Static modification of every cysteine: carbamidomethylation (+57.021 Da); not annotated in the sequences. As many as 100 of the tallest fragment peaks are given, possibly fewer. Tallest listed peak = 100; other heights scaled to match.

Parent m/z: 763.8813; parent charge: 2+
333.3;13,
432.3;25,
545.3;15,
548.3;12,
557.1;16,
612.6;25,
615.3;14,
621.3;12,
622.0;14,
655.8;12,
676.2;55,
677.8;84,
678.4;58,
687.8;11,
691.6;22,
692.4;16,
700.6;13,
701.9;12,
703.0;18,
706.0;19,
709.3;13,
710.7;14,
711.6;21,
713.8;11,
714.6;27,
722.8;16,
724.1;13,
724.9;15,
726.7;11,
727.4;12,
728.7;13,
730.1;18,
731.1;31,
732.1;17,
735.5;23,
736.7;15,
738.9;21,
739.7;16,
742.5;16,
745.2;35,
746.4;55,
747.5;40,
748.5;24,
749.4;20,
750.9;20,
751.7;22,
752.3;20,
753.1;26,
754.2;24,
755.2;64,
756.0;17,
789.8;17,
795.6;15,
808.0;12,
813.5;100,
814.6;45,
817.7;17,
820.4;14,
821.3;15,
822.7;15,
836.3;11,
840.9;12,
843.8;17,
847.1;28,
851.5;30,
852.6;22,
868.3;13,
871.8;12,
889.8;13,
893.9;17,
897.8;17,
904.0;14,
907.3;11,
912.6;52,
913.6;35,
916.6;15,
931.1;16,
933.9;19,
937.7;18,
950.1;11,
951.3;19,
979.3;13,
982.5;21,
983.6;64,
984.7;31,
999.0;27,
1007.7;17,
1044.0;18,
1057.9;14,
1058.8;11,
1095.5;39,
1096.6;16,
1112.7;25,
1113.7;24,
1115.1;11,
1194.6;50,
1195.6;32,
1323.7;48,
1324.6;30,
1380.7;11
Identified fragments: 333.3: y3 | 432.3: y4 | 545.3: y5 | 676.2: y6 | 813.5: y7 | 912.6: y8 | 983.6: y9 | 1112.7: y10 | 677.8: y12^2 | 735.5: y13^2 | 615.3: b6 | 851.5: b8 | 982.5: b9 | 1095.5: b10 | 1194.6: b11 | 1323.7: b12 | 1380.7: b13 | 755.2: prec-18^2 | 814.6: y7+i | 913.6: y8+i | 984.7: y9+i | 1096.6: b10+i | 1195.6: b11+i | 1324.6: b12+i
Call: GDLEEAVHMLVEGK (0.99)
Modifications: none | Monoisotopic mass: 1525.7446 Da | Error: +2.2 ppm | Share of listed intensity explained: 40% | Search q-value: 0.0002 | Protein match: CUE domain-containing protein 2 (Cuedc2, Q9CXX9) | Protein positions: 170-183 | Species: Mus musculus | Measured neutral mass: 1525.748 Da | Order taken from the database: L3-E4

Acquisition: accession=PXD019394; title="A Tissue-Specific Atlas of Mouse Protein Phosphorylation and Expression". Species of origin: Mus musculus. Part of a tissue atlas of mouse protein expression and phosphorylation across nine tissues. These runs hold brain protein expression profiled by GeLC-MS, with 12 gel slices, and testis phosphoproteome profiled by SCX fractionation and IMAC enrichment, with 12 fractions each injected twice. Sample conditions: run type: fraction series; material: brain; extract: whole proteome, in-gel tryptic digest; fraction: 10. Digestion enzyme: trypsin. Acquired on LTQ Orbitrap with CID. MS2 resolution: low (0.5 m/z tolerance).